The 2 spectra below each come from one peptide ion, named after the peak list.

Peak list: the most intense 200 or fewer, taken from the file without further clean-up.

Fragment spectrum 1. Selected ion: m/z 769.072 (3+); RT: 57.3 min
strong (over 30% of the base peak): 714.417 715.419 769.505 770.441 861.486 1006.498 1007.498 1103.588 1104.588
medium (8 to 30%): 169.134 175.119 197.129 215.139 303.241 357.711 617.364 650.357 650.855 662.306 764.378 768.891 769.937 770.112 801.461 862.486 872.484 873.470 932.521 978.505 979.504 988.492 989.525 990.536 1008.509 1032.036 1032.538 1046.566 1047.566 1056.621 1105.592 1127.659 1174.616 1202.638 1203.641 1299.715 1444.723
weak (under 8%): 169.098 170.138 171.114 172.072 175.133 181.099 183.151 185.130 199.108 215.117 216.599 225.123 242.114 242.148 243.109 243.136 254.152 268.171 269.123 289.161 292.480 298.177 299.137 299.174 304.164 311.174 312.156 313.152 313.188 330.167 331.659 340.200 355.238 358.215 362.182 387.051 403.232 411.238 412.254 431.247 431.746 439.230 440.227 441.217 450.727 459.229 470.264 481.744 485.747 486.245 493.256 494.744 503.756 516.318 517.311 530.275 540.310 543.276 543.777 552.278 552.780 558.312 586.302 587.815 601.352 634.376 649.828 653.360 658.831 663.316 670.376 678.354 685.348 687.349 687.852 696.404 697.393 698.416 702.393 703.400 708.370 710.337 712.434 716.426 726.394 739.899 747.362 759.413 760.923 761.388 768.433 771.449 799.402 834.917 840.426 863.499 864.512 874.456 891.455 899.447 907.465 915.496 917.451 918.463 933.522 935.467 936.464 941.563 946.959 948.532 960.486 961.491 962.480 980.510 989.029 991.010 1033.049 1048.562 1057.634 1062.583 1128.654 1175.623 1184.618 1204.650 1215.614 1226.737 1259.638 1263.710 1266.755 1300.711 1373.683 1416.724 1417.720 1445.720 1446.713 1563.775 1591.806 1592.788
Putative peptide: ELSFGRGSTAPVGGGAFPTIVER - firm, 99%
Theoretical neutral mass: 2304.1862 Da | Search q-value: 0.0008 | Protein match: Protein disulfide-isomerase A6 (PDIA6, Q15084) | Residues: 387-409
Matched peaks: 175.12: y1+, 304.16: y2+, 403.23: y3+, 516.32: y4+, 617.36: y5+, 714.42: y6+, 357.71: y6++, 861.49: y7+, 431.25: y7++, 932.52: y8+, 1046.57: y10+, 1103.59: y11+, 1299.72: y13+, 650.36: y13++, 1032.04: y21++, 243.14: b2+, 330.17: b3+, 935.47: b9+, 1006.50: b10+, 503.76: b10++, 552.28: b11++, 1202.64: b12+, 1259.64: b13+, 658.83: b14++, 1373.68: b15+, 687.35: b15++, 1444.72: b16+, 1591.81: b17+, 696.40: y6-H2O+, 697.39: y6-NH3+, 915.50: y8-NH3+, 225.12: b2-H2O+, 312.16: b3-H2O+, 459.23: b4-H2O+, 917.45: b9-H2O+, 988.49: b10-H2O+, 494.74: b10-H2O++, 543.28: b11-H2O++, 1184.62: b12-H2O+, 649.83: b14-H2O++, 215.14: a2+, 907.47: a9+, 978.51: a10+, 1416.72: a16+, 169.10: int(AP), 169.13: int(PV-CO), 171.11: int(PT-CO), 172.07: int(GGG), 181.10: int(PT-H2O), 197.13: int(PV), 199.11: int(PT), 243.11: int(GGGA), 254.15: int(PVG), 311.17: int(PVGG), 439.23: int(PVGGGA), 170.14: int(PV-CO) M+1, 358.22: y6++ M+1, 431.75: y7++ M+1, 543.78: b11-H2O++ M+1, 552.78: b11++ M+1, 650.86: y13++ M+1, 687.85: b15++ M+1, 715.42: y6+ M+1, 716.43: y6+ M+2, 862.49: y7+ M+1, 933.52: y8+ M+1, 936.46: b9+ M+1, 979.50: a10+ M+1, 980.51: a10+ M+2, 1007.50: b10+ M+1, 1008.51: b10+ M+2, 1032.54: y21++ M+1, 1033.05: y21++ M+2, 1047.57: y10+ M+1, 1048.56: y10+ M+2, 1104.59: y11+ M+1, 1105.59: y11+ M+2, 1203.64: b12+ M+1, 1204.65: b12+ M+2, 1300.71: y13+ M+1, 1417.72: a16+ M+1, 1445.72: b16+ M+1, 1446.71: b16+ M+2

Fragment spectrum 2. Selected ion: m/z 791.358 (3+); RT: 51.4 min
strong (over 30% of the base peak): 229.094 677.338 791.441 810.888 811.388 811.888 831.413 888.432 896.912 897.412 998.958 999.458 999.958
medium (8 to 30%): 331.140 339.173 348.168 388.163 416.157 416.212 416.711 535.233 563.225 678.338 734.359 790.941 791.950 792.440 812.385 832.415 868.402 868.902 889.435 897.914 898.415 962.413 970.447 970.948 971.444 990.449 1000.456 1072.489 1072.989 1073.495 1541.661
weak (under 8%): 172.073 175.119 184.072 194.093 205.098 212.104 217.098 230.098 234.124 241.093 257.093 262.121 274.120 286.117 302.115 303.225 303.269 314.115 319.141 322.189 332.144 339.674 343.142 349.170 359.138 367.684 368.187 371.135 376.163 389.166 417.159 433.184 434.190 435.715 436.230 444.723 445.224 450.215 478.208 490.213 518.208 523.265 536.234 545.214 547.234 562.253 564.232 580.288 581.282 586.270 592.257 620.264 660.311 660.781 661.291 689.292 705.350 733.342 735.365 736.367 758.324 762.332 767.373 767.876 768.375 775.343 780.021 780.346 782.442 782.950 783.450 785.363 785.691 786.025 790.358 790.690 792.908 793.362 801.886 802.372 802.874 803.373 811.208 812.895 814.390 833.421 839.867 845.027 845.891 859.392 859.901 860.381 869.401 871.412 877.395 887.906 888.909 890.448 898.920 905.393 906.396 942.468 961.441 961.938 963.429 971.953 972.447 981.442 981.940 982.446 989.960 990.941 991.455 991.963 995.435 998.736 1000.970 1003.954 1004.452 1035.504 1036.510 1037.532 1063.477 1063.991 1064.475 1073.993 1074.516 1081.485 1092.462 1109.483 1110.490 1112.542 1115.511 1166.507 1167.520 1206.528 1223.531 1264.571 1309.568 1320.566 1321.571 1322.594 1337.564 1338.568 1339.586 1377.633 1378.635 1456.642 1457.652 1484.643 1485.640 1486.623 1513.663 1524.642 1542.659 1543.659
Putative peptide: GGNFGFGDSRGGGGNFGPGPGSNFR - firm, 99%
Theoretical neutral mass: 2371.0479 Da | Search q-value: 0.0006 | Protein match: Heterogeneous nuclear ribonucleoproteins A2/B1 (HNRNPA2B1, P22626) | Residues: 204-228
Matched peaks: 175.12: y1+, 322.19: y2+, 436.23: y3+, 523.27: y4+, 580.29: y5+, 677.34: y6+, 339.17: y6++, 734.36: y7+, 367.68: y7++, 831.41: y8+, 416.21: y8++, 888.43: y9+, 444.72: y9++, 1035.50: y10+, 1377.63: y15+, 767.37: y16++, 810.89: y17++, 868.40: y18++, 896.91: y19++, 970.45: y20++, 998.96: y21++, 1072.49: y22++, 229.09: b3+, 376.16: b4+, 433.18: b5+, 995.44: b10+, 1109.48: b12+, 1166.51: b13+, 1223.53: b14+, 1337.56: b15+, 1484.64: b16+, 1541.66: b17+, 660.31: y6-NH3+, 814.39: y8-NH3+, 871.41: y9-NH3+, 435.72: y9-H2O++, 801.89: y17-H2O++, 802.37: y17-NH3++, 859.39: y18-H2O++, 887.91: y19-H2O++, 961.44: y20-H2O++, 961.94: y20-NH3++, 989.96: y21-H2O++, 990.45: y21-NH3++, 1063.48: y22-H2O++, 359.14: b4-NH3+, 416.16: b5-NH3+, 563.23: b6-NH3+, 1092.46: b12-NH3+, 660.78: b15-NH3++, 1524.64: b17-NH3+, 762.33: b17-H2O++, 839.87: b19-NH3++, 348.17: a4+, 1081.49: a12+, 1309.57: a15+, 1456.64: a16+, 1513.66: a17+, 785.36: parent-H2O+++, 172.07: int(GN), 205.10: int(FG), 212.10: int(GPG), 234.12: int(NF-CO), 262.12: int(NF), 286.12: int(GGGN), 319.14: int(GNF), 230.10: b3+ M+1, 339.67: y6++ M+1, 349.17: a4+ M+1, 368.19: y7++ M+1, 416.71: y8++ M+1, 417.16: b5-NH3+ M+1, 434.19: b5+ M+1, 445.22: y9++ M+1, 564.23: b6-NH3+ M+1, 678.34: y6+ M+1, 735.37: y7+ M+1, 736.37: y7+ M+2, 767.88: y16++ M+1, 768.38: y16++ M+2, 785.69: parent-H2O+++ M+1, 786.03: parent-H2O+++ M+2, 802.87: y17-NH3++ M+1, 803.37: y17-NH3++ M+2, 811.39: y17++ M+1, 811.89: y17++ M+2, 812.39: y17++ M+3, 832.42: y8+ M+1, 833.42: y8+ M+2, 859.90: y18-H2O++ M+1, 868.90: y18++ M+1, 869.40: y18++ M+2, 889.44: y9+ M+1, 897.41: y19++ M+1, 897.91: y19++ M+2, 898.42: y19++ M+3, 970.95: y20++ M+1, 971.44: y20++ M+2, 971.95: y20++ M+3, 999.46: y21++ M+1, 999.96: y21++ M+2, 1000.46: y21++ M+3, 1036.51: y10+ M+1, 1072.99: y22++ M+1, 1073.50: y22++ M+2, 1073.99: y22++ M+3, 1110.49: b12+ M+1, 1167.52: b13+ M+1, 1338.57: b15+ M+1, 1378.64: y15+ M+1, 1457.65: a16+ M+1, 1485.64: b16+ M+1, 1542.66: b17+ M+1, 1543.66: b17+ M+2

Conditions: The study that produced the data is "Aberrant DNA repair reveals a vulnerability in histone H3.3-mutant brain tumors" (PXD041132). organism=Homo sapiens. The study asks how pediatric glioma histone H3.3 mutations (K27M, G34R, G34V) affect histone modifications alongside aberrant DNA repair. U2OS cells expressing SNAP-tagged wild-type or mutant H3.3 were extracted, and histone bands were profiled for post-translational modifications by label-free LC-MS/MS, with solvent blanks included. Enzyme used for proteolysis: trypsin. Instrument: Q Exactive HF; fragmentation: HCD.